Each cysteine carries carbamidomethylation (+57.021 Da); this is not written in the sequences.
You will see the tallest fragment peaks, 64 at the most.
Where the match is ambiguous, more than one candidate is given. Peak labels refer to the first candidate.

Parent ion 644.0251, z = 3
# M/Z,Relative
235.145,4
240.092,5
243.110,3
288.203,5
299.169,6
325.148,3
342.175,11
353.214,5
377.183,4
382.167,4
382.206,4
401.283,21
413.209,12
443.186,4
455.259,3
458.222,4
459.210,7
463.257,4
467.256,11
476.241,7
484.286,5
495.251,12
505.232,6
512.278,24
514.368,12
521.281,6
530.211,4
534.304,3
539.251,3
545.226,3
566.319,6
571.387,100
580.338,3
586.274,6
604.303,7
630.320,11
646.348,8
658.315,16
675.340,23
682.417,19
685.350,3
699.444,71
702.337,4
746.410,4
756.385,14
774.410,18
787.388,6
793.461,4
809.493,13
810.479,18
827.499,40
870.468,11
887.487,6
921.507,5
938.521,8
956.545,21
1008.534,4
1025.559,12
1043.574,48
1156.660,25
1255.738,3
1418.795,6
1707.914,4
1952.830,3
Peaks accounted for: y2 288.203, y3 401.283, y4 514.368, y5 571.387, y6 699.444, y7 827.499, y8 956.545, y9 1043.574, y10 1156.660, y11 1255.738, y12 1418.795, b3 299.169, b4 413.209, b5 512.278, b6 675.340, b7 774.410, b8 887.487, y6-NH3 682.417, y7-NH3 810.479, y8-H2O 938.521, y9-H2O 1025.559, b5-NH3 495.251, b6-NH3 658.315, b8-NH3 870.468, a5 484.286, a7 746.410, int(QNV) 342.175, int(EQQG) 443.186, int(IQNV) 455.259, int(LSEQ) 458.222
Suggested sequence: GIQNVYVLSEQQGLLLR - 99%
Formula: C86H144N24O26
Explained intensity: 75%
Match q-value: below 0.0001
Protein's organism: Bos taurus
Measured neutral mass: 1929.053 Da
Residues whose order the peaks leave open: G1-Q3, L16-R17

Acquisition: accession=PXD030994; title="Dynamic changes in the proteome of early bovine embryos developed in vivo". The sample material stems from Bos taurus. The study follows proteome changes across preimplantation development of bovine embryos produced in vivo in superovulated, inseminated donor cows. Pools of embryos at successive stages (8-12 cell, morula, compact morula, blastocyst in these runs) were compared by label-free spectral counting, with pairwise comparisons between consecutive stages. Protein cleavage by trypsin. MS instrument: timsTOF Pro.